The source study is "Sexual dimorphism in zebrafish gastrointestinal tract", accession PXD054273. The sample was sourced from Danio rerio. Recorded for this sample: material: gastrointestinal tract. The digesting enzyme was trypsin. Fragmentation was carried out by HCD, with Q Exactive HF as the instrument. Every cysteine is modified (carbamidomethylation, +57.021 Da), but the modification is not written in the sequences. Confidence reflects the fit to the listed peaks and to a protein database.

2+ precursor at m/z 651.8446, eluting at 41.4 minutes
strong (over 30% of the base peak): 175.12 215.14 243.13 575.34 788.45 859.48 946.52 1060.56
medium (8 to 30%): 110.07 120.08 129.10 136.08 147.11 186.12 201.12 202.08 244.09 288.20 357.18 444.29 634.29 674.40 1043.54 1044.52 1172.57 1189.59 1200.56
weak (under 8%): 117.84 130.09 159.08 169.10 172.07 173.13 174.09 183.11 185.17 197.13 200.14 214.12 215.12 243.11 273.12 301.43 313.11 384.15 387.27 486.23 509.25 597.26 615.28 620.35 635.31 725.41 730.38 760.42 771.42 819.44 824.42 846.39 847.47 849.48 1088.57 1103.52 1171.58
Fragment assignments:
175.12: y(1)
288.20: y(2)
387.27: y(3)
444.29: y(4)
575.34: y(5)
674.40: y(6)
788.45: y(7)
859.48: y(8)
946.52: y(9)
1060.56: y(10)
1189.59: y(11)
243.13: b(2)
357.18: b(3)
771.42: y(7)-NH3
1043.54: y(10)-NH3
1172.57: y(11)-NH3
215.14: a(2)
159.08: internal-SA
174.09: internal-NS-CO
186.12: internal-NV-CO
202.08: internal-NS
214.12: internal-NV
244.09: internal-EN
273.12: internal-NSA
Putative peptide: IENSANVMGVIR
Match probability: 99%
Also possible: -
Mods: none | Precursor error: -1.2 ppm | Backbone bonds with an ion: 11 of 11 | Protein: Aminopeptidase NAALADL1 (naaladl1, A2BGQ8) | Protein positions: 346-357 | Taxon: Danio rerio | Precursor neutral mass: 1301.675 Da | Order not shown by the fragments: none